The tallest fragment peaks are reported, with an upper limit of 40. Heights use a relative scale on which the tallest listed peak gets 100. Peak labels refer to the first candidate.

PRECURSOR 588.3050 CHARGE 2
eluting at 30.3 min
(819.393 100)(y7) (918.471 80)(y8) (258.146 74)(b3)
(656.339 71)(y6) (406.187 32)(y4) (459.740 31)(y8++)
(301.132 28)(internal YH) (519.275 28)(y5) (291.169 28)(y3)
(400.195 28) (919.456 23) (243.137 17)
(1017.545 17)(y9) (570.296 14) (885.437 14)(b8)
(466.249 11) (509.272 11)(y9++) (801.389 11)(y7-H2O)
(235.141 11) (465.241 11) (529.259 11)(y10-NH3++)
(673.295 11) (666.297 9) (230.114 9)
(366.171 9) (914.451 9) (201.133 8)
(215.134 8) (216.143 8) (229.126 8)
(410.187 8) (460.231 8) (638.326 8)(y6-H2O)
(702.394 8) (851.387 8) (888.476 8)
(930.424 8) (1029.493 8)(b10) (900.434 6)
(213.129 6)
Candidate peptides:
#1 TGVVYHIDGSK | confident, 99%
PTMs: none
Chemical formula: C52H82N14O17
Error: -2.4 ppm
Matched intensity: 68%
Cleavages seen: 8 of 10

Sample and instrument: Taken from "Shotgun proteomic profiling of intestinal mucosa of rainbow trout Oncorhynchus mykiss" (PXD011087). Source species: Oncorhynchus mykiss. Digestion protease: trypsin. Acquisition instrument: TripleTOF 5600.